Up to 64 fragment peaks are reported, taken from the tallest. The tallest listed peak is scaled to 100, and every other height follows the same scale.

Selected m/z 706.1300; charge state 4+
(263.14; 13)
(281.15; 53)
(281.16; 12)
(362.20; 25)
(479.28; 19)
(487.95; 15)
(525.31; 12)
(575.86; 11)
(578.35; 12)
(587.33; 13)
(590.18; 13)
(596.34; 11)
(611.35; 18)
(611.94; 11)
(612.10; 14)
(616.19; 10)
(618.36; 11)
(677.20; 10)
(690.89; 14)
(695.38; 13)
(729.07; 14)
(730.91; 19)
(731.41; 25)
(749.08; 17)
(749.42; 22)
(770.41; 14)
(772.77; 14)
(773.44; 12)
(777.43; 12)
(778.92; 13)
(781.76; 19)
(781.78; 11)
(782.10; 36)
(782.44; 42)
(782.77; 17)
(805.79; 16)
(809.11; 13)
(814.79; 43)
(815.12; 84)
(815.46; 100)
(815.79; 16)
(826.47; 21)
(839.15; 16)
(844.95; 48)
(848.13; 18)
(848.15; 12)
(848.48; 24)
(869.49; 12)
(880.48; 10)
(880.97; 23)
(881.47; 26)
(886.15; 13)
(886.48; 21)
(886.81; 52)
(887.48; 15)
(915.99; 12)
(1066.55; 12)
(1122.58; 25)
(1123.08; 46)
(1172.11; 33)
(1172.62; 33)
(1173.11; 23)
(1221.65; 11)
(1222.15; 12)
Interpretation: VKQIESKTAFQEALDAAGDKLVVVDF, 99%
Modified residues: none; Elemental formula: C127H205N31O41; Bonds covered: 10 of 25; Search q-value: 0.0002; Measured neutral mass: 2820.491 Da; Order not fixed by the main ion series: V1-E12, L14-D15, G18-K20, D25-F26
Fragment assignments: 263.14 [y2-H2O]; 281.15 [y2]; 362.20 [y3-H2O]; 479.28 [y4]; 578.35 [y5]; 695.38 [b12(2+)]; 730.91 [b13(2+)]; 781.76 [y15(2+) or b22(3+)]; 815.12 [b23(3+)]; 844.95 [b15(2+)]; 880.48 [b16(2+)]; 886.48 [b25(3+) or a8]; 915.99 [b17(2+)]; 1066.55 [b20(2+)]; 1123.08 [b21(2+)]; 1172.62 [b22(2+)]; 1222.15 [b23(2+)]

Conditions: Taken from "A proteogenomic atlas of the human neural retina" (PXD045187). Sampled organism(s): Homo sapiens. Sample conditions: material: neural retina; clinical group: healthy (no visual impairment). The protease here was chymotrypsin. Note that the instrument was timsTOF Pro 2. Low-resolution MS/MS; allow 0.5 m/z on fragment masses.